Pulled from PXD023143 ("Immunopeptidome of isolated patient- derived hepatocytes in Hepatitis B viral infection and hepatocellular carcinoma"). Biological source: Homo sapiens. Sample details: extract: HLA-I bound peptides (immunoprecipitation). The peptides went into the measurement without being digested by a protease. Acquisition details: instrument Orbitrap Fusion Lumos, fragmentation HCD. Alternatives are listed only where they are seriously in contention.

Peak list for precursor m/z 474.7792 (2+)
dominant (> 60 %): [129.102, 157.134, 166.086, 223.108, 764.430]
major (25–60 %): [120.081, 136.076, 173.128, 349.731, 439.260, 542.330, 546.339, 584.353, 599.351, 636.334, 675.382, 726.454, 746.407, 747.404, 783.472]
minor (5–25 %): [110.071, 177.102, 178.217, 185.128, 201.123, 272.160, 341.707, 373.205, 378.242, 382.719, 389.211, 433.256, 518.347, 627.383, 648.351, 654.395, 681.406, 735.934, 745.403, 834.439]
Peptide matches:
1) ALKKADVGF | 0.99
PTMs: none; Chemical formula: C44H73N11O12; Mass error: -0.2 ppm; Residues whose order the peaks leave open: K4-D6
Matched peaks: y7 764.430 | y1 166.086 | a2 157.134 | y2 223.108 | imm F 120.081 | y7-NH3 747.404 | b7 726.454 | y8++ 439.260 | y6 636.334 | b8 783.472 | b6 627.383 | b2 185.128 | y7++ 382.719